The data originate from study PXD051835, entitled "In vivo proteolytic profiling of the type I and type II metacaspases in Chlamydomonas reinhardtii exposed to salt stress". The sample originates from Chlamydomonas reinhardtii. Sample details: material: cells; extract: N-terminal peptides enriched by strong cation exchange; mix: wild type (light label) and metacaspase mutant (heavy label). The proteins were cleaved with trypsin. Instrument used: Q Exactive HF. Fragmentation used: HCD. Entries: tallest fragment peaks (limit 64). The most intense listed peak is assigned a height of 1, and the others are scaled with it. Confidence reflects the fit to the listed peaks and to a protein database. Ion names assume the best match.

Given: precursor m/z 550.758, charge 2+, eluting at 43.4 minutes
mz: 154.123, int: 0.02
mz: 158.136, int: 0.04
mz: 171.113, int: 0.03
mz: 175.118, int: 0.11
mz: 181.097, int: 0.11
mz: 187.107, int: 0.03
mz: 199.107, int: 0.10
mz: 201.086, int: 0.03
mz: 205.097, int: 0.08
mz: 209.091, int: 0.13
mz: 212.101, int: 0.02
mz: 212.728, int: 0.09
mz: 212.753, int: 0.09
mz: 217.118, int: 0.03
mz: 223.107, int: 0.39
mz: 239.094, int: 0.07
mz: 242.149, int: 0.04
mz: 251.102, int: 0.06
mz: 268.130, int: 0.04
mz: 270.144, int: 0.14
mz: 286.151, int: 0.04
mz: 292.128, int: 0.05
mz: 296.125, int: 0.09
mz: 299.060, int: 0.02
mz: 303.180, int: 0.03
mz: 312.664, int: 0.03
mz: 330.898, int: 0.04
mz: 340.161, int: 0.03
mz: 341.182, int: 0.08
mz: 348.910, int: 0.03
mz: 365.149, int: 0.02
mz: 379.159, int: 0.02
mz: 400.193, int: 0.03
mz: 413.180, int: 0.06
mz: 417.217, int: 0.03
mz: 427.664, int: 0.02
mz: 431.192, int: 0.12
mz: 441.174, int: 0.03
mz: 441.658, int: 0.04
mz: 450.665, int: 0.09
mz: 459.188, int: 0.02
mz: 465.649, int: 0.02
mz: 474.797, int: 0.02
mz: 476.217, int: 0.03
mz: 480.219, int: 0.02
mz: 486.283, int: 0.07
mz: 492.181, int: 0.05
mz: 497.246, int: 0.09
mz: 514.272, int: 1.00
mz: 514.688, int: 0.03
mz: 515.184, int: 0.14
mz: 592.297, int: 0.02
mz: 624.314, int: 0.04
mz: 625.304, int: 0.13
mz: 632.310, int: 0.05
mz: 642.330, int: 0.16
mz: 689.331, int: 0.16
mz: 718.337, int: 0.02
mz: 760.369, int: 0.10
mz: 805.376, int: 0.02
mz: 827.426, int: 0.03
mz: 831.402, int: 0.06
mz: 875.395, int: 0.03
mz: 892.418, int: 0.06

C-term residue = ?
That is arginine (R).

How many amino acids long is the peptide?
The peptide has 9 residues.

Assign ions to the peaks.
y1 +R at 175.118 | y2 +Q at 303.180 | y3 +N at 417.217 | y4 +P at 514.272 | y5 +Q at 642.330 | y7 +SY at 892.418 | b2 +(pyro)-QP at 209.091 | b3 +S at 296.125 | b4 +Y at 459.188 | y2-NH3 at 286.151 | y3-NH3 at 400.193 | y4-NH3 at 497.246 | y5-NH3 at 625.304 | y7-NH3 at 875.395 | b4-H2O at 441.174 | a2 at 181.097 | a3 at 268.130 | a4 at 431.192 | internal-PN at 212.101 | internal-SY-CO at 223.107 | internal-SY at 251.102 | internal-YQ at 292.128 | internal-QPN at 340.161 | internal-SYQ at 379.159

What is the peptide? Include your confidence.
(pyro)-QPSYQPNQR
Posterior probability: 99%

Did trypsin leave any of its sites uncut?
Missed sites: 0.